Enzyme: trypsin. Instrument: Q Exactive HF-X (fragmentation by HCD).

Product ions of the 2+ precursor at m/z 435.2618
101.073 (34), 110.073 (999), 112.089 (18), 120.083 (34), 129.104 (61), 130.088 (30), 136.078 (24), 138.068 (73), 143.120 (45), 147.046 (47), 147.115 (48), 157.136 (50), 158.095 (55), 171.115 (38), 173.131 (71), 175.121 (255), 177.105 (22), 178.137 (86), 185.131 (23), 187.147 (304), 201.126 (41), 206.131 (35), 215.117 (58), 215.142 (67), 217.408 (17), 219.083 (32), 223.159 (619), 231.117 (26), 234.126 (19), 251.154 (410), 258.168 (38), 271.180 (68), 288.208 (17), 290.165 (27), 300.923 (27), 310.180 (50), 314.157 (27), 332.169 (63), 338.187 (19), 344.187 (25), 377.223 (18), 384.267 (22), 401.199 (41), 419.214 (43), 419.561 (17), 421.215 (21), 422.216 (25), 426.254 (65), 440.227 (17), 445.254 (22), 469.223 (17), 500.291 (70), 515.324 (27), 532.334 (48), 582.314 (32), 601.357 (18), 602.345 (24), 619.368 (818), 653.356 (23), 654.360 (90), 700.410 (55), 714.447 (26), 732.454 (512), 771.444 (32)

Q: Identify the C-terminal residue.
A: R, arginine.

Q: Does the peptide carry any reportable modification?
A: No modifications to list.

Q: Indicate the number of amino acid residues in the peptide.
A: It has 7 residues.

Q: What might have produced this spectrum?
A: HLSMILR - near certain

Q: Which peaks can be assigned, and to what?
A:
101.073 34 ?
110.073 999 imm H
112.089 18 imm R-NH3
120.083 34 ?
129.104 61 ?
130.088 30 ?
136.078 24 ?
138.068 73 ?
143.120 45 ?
147.046 47 ?
147.115 48 ?
157.136 50 ?
158.095 55 y1-NH3
171.115 38 ?
173.131 71 internal-LS-CO
175.121 255 y1
177.105 22 ?
178.137 86 ?
185.131 23 ?
187.147 304 ?
201.126 41 internal-LS
206.131 35 ?
215.117 58 ?
215.142 67 ?
217.408 17 ?
219.083 32 internal-SM
223.159 619 a2
231.117 26 ?
234.126 19 ?
251.154 410 b2
258.168 38 ?
271.180 68 y2-NH3
288.208 17 y2
290.165 27 ?
300.923 27 ?
310.180 50 ?
314.157 27 internal-LSM-H2O
332.169 63 internal-LSM
338.187 19 b3
344.187 25 ?
377.223 18 ?
384.267 22 y3-NH3
401.199 41 ?
419.214 43 ?
419.561 17 ?
421.215 21 ?
422.216 25 ?
426.254 65 parent-H2O^2
440.227 17 ?
445.254 22 internal-LSMI
469.223 17 ?
500.291 70 ?
515.324 27 ?
532.334 48 y4
582.314 32 b5
601.357 18 y5-H2O
602.345 24 y5-NH3
619.368 818 y5
653.356 23 ?
654.360 90 ?
700.410 55 ?
714.447 26 y6-H2O
732.454 512 y6
771.444 32 ?